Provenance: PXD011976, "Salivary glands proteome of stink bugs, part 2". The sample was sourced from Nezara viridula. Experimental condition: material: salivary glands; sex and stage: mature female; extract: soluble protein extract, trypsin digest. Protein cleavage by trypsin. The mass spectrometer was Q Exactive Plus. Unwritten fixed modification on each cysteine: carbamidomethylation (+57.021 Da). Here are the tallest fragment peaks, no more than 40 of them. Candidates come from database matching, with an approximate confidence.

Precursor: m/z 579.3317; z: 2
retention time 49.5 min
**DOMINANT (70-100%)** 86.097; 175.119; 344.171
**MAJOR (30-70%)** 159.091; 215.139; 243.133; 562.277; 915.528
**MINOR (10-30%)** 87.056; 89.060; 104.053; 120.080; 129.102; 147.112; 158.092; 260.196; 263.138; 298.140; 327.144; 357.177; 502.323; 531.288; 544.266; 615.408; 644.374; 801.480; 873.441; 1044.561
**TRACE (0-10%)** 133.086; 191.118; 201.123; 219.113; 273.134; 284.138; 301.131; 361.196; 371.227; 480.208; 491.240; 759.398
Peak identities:
mz,ion
147.11,y1
260.20,y2
502.32,y4
615.41,y5
801.48,y6
915.53,y7
1044.56,y8
243.13,b2
357.18,b3
129.10,y1-H2O
371.23,y3-H2O
215.14,a2
273.13,int(NW-CO)
301.13,int(NW)
86.10,imm(L/I)
87.06,imm(N)
159.09,imm(W)
Call: LENWLLELK (99%)
Calculated mass: 1156.6492 Da
Error: -0.3 ppm
From protein: E3 UFM1-protein ligase 1 homolog (NEZAVI_LOCUS2250, A0A9P0H1A9)
Residues: 542-550
Taxon: Nezara viridula
Neutral mass: 1156.649 Da
Residues whose order the peaks leave open: L6-E7